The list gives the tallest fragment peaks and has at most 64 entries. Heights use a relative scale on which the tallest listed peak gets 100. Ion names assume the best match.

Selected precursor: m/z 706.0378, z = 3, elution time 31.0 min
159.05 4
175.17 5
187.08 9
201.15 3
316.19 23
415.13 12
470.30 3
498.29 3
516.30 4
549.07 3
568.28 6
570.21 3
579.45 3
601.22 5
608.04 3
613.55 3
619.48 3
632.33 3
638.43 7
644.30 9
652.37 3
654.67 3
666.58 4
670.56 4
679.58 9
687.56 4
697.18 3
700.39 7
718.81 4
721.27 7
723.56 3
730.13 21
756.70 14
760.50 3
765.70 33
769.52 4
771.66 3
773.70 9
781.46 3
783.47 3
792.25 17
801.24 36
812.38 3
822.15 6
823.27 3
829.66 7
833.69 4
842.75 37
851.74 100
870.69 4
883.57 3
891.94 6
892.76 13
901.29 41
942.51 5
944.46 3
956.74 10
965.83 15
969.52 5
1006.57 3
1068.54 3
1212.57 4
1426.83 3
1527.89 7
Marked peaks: 175.17 y1, 579.45 y9²⁺, 679.58 y11²⁺, 730.13 y12²⁺, 765.70 y13²⁺, 801.24 y14²⁺, 851.74 y15²⁺, 901.29 y16²⁺, 965.83 y17²⁺, 187.08 b2, 316.19 b3, 415.13 b4, 516.30 b5, 756.70 y13-H2O²⁺, 842.75 y15-H2O²⁺, 956.74 y17-H2O²⁺, 498.29 b5-H2O, 812.38 b9-H2O, 159.05 a2, 644.30 y17³⁺ or y10²⁺, 792.25 y14-H2O²⁺ or y14-NH3²⁺
Candidate peptides:
- DAEVTAATAETLDRVEIRR 99%
Mods: none
Chemical formula: C87H150N28O33
Calculated mass: 2115.0920 Da
Backbone bonds with an ion: 9 of 18
Residues whose order the peaks leave open: D1-A2, A9-E10, T11-R18

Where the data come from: The sample: run type: fraction series; organism: Candidatus Nanohaloarchaeum antarcticus with Halorubrum lacusprofundi (enrichment co-culture); material: cells (whole cell protein extract); extract: SDS-PAGE gel slice, in-gel trypsin digest; fraction: gel slice 52-95 kDa. For digestion, trypsin was used. Measured on Orbitrap Fusion Lumos. MS2 resolution: low (0.5 m/z tolerance).